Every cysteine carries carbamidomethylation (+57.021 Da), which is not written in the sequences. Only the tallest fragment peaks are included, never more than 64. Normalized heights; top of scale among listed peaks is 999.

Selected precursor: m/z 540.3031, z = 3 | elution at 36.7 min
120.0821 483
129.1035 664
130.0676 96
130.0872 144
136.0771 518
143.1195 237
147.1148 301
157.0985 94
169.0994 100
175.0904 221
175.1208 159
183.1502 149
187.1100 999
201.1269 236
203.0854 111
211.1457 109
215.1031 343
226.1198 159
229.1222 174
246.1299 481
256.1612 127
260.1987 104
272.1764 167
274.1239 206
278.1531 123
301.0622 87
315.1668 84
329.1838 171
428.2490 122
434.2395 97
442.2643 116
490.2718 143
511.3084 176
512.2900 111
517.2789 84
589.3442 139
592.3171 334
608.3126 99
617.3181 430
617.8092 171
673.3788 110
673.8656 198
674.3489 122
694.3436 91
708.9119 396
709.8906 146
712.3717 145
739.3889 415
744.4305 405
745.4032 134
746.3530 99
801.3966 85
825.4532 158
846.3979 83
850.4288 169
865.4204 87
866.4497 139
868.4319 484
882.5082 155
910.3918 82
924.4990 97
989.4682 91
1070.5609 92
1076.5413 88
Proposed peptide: MAALRPPLEEPAAPR, firm, 99%
Chemical formula: C71H119N21O20S
Theoretical neutral mass: 1617.8661 Da
Precursor mass error: +13.2 ppm
Cleavages seen: 7 of 14
Precursor neutral mass: 1617.887 Da
Peptide ends: one end was not made by the enzyme
Labelled peaks: 246.1299 (a3); 744.4305 (y14++); 708.9119 (y13++); 175.0904 (a2); 274.1239 (b3); 511.3084 (y5); 272.1764 (y2); 175.1208 (y1); 490.2718 (b9++); 674.3489 (b13++); 203.0854 (b2); 673.3788 (y12++)

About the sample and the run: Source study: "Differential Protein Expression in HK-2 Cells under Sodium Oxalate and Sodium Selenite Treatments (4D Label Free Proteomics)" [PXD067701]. Sample organism: Homo sapiens. The sample: strain: HK-2; material: cells. The sample was digested using trypsin. The fragmentation method was HCD, and the measurements were made on Q Exactive.